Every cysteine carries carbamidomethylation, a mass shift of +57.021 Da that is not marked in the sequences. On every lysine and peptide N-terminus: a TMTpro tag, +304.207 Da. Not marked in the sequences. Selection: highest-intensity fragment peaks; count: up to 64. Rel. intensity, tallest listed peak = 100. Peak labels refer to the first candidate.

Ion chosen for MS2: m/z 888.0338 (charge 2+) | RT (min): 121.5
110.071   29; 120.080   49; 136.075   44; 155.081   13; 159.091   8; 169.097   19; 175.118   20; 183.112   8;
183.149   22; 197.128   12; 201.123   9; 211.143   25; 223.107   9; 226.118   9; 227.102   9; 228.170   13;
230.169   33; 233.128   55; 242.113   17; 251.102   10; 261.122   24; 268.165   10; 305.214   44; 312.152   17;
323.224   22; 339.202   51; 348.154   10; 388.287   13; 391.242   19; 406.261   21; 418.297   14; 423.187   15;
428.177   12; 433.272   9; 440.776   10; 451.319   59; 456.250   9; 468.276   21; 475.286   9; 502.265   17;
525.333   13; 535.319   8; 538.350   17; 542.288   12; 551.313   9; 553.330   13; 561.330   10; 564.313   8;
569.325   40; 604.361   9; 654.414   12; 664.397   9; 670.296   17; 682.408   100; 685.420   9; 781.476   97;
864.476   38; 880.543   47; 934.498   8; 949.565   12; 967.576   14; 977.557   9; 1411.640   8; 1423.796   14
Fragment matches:
- 451.319: y1
- 538.350: y2
- 685.420: y3
- 406.261: b1
- 553.330: b2
- 864.476: b5
- 977.557: b6
- 781.476: y4-17
- 535.319: b2-18
- 525.333: a2
- 949.565: a6
- 312.152: int. PVD
- 120.080: immonium F
- 305.214: tag ion
Putative peptide: TFPVDILFSK
Certainty: secure
Mods: only the fixed ones
Molecular formula: C73[13C]14H137N13[15N]4O21
Precursor neutral mass: 1774.053 Da

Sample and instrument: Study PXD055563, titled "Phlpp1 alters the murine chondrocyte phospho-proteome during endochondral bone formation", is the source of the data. Sample from Mus musculus. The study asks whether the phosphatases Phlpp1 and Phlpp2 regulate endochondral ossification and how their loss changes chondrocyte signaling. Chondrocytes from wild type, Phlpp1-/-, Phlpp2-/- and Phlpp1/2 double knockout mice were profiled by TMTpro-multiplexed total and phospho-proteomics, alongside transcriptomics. Sample conditions: material: chondrocytes; extract: total protein (unenriched); fraction: 11. Cleavage enzyme: trypsin. Tandem mass spectra were obtained on Orbitrap Fusion Lumos.